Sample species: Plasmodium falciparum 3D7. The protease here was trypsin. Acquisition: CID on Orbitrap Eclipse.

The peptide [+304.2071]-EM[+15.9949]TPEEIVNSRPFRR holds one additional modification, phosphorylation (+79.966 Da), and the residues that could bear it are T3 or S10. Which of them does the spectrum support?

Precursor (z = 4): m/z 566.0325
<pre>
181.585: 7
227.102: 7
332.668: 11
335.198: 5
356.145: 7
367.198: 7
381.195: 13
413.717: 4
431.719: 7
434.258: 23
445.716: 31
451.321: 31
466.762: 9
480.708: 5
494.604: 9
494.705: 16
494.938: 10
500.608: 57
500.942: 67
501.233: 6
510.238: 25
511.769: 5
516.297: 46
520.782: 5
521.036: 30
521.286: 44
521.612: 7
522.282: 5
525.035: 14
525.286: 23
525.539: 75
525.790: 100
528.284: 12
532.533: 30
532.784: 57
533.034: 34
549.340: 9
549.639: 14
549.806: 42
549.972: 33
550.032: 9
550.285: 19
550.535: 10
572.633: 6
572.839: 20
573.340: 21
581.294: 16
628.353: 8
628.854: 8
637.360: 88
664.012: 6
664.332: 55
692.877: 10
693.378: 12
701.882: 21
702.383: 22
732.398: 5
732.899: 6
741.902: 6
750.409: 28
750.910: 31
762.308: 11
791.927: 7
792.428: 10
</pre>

Evidence: y12³⁺ at 500.608, y8²⁺ at 516.297 and y10²⁺ at 637.360. Fits T3. Does not fit S10. [+304.2071]-EM[+15.9949]T[+79.9663]PEEIVNSRPFRR, with T3 as the site.

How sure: 99%
Matched peaks: int(PEE) (356.15), b1 (434.26), y7²⁺ (466.76), y12³⁺ (500.61), y12³⁺ iso1 (500.94), y8²⁺ (516.30), prec-CH4SO⁴⁺ (550.03), prec-CH4SO⁴⁺ iso1 (550.29), prec-CH4SO⁴⁺ iso2 (550.54), y9²⁺ (572.84), y9²⁺ iso1 (573.34), b2 (581.29), y10-H2O²⁺ (628.35), y10-H2O²⁺ iso1 (628.85), y10²⁺ (637.36), b3-H3PO4 (664.33), y11-H2O²⁺ (692.88), y11-H2O²⁺ iso1 (693.38), y11²⁺ (701.88), y11²⁺ iso1 (702.38), y12-NH3²⁺ (741.90), y12²⁺ (750.41), y12²⁺ iso1 (750.91), b3 (762.31), y13-H3PO4²⁺ (791.93), y13-H3PO4²⁺ iso1 (792.43)